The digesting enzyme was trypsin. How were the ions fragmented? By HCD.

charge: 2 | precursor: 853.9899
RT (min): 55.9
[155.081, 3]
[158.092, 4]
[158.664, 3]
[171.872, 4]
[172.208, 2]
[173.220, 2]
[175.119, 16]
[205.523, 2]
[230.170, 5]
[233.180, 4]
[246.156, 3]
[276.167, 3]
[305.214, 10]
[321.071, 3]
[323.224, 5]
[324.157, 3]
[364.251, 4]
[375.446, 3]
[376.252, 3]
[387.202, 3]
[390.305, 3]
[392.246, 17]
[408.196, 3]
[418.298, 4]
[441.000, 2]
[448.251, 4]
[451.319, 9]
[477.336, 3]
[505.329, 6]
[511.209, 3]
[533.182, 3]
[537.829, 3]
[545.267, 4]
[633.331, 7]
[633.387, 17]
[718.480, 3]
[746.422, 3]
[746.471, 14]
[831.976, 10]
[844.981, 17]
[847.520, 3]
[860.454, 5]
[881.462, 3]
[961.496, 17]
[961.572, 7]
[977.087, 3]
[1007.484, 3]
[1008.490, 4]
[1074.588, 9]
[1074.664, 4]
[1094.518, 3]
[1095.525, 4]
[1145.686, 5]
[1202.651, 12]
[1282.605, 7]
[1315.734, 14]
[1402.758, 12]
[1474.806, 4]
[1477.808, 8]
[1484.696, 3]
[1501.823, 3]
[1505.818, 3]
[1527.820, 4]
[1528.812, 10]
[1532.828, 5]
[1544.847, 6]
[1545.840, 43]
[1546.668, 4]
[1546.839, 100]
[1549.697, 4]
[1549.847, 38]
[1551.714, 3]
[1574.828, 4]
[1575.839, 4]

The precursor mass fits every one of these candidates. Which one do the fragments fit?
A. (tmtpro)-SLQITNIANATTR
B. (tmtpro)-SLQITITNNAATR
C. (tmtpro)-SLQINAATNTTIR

Choose A, (tmtpro)-SLQITNIANATTR.

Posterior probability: 99%
Annotation: [(158.09, "y1-NH3+"), (175.12, "y1+"), (276.17, "y2+"), (305.21, "cleaved tag"), (364.25, "a1+"), (392.25, "b1+"), (448.25, "y4+"), (477.34, "a2+"), (505.33, "b2+"), (545.27, "y5-NH3+"), (633.33, "y6+"), (633.39, "b3+"), (718.48, "a4+"), (746.42, "y7+"), (746.47, "b4+"), (844.98, "prec-H2O++"), (847.52, "b5+"), (860.45, "y8+"), (961.50, "y9+"), (961.57, "b6+"), (1074.59, "y10+"), (1145.69, "b8+"), (1202.65, "y11+"), (1315.73, "y12+")]